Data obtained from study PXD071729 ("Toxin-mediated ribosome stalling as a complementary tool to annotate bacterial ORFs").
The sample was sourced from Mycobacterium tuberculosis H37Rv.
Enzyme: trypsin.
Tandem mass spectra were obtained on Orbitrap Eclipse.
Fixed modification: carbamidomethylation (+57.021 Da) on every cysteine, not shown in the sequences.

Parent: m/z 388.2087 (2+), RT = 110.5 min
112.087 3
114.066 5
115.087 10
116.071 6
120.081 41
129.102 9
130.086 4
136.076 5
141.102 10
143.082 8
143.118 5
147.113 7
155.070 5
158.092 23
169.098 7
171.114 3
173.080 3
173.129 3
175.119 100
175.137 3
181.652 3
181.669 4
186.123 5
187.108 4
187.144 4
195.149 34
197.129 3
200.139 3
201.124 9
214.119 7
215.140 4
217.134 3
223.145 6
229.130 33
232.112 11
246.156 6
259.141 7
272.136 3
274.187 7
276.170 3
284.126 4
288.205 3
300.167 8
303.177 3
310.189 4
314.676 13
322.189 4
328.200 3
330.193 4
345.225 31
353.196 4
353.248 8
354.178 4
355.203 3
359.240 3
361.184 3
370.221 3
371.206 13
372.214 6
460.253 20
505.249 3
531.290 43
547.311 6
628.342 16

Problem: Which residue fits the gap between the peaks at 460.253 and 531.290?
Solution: The two peaks differ by 71.037; this matches alanine (A), residue mass 71.037.

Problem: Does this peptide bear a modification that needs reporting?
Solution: No.

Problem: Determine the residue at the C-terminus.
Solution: Arginine, R.

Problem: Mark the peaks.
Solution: [(175.12, "y(1) +R"), (246.16, "y(2) +A"), (345.23, "y(3) +V"), (460.25, "y(4) +D"), (531.29, "y(5) +A"), (628.34, "y(6) +P"), (314.68, "y(6) 2+"), (158.09, "y(1)-NH3"), (229.13, "y(2)-NH3"), (328.20, "y(3)-NH3"), (217.13, "a(2)"), (141.10, "internal-PA-CO"), (143.12, "internal-VA-CO"), (169.10, "internal-PA"), (171.11, "internal-VA"), (284.13, "internal-PAD"), (112.09, "imm. R-NH3"), (120.08, "imm. F")]

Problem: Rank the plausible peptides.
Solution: FPADVAR (99%)

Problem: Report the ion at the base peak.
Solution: Identity of m/z 175.119: y(1) - the last residue (R), charge 1+.

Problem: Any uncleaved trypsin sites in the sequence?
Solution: No missed cleavages.

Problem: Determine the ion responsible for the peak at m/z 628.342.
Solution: The m/z 628.342 peak is y(6), meaning the last 6 residues (PADVAR), charge 1+.